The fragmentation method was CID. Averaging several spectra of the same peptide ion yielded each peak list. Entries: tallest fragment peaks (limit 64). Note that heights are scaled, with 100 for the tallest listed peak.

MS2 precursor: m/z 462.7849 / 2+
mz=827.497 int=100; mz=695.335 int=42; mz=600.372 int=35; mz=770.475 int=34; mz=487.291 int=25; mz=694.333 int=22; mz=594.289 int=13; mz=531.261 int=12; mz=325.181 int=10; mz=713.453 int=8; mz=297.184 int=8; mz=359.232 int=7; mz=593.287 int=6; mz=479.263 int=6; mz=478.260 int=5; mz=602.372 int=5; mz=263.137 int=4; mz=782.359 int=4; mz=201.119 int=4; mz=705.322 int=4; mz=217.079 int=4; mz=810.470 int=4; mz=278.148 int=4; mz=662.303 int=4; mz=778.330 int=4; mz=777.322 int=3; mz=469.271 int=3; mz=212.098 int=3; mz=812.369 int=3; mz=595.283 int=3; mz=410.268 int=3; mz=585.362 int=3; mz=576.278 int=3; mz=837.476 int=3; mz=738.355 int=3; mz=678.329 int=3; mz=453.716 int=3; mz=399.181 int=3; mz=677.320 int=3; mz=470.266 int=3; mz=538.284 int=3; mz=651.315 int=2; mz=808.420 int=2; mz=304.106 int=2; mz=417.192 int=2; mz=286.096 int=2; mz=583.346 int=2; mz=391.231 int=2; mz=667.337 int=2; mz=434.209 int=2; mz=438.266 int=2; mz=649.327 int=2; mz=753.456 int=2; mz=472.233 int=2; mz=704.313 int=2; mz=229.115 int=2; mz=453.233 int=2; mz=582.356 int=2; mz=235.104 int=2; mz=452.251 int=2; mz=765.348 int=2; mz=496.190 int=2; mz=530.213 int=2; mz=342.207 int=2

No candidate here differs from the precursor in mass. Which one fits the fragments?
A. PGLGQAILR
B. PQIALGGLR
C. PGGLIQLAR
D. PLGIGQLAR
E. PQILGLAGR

(C)
Matched b and y ions stand at 5 for A, 1 for B, 9 for C, 4 for D and 1 for E.

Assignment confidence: near certain
Peak annotations: 359.232 (y3+), 487.291 (y4+), 600.372 (y5+), 713.453 (y6+), 770.475 (y7+), 827.497 (y8+), 212.098 (b3+), 325.181 (b4+), 438.266 (b5+), 342.207 (y3-NH3+), 470.266 (y4-NH3+), 583.346 (y5-NH3+), 753.456 (y7-NH3+), 810.470 (y8-NH3+), 297.184 (a4+), 410.268 (a5+)